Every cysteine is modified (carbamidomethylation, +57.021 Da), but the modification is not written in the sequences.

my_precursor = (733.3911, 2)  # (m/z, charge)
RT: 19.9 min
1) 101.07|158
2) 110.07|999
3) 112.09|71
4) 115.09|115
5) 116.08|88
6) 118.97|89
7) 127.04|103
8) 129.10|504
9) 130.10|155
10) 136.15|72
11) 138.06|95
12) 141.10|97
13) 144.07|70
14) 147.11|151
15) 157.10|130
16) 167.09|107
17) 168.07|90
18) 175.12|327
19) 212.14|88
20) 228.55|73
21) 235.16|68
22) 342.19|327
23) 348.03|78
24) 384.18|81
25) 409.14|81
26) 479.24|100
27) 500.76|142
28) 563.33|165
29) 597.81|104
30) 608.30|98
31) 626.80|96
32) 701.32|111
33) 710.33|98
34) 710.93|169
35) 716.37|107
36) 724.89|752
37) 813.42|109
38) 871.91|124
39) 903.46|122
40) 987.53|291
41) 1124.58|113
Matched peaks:
ion	m/z
y1+ +R	175.12
y5+	563.33
y10+	987.53
y11+ +H	1124.58
b3+ +GQR	342.19
b4+ +H	479.24
b9+	903.46
b10++ +P	500.76
b12++ +PP	597.81
precursor-NH3++	724.89
immonium Q	101.07
immonium H	110.07
immonium R-NH3	112.09
Possible identities: {"GQRHPQAGAPPPPR": "90%"}
PTMs: none | Precursor mass error: -1.5 ppm | Cleavages seen: 6 of 13 | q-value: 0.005 | Protein match: Vacuolar protein sorting-associated protein 37B (Vps37b, Q8R0J7) | Residues: 166-179 | Organism: Mus musculus | Residues the ladder does not order: G1-R3, P5-A9

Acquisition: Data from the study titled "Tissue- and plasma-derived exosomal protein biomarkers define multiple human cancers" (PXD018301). The study's record names Homo sapiens and Mus musculus. Recorded for this sample: strain: 4T1 (breast cancer cell line); material: exosomes from cell culture supernatant; extract: sequential ultracentrifugation, tryptic digest. The proteins underwent trypsin digestion. Ion dissociation was performed by HCD.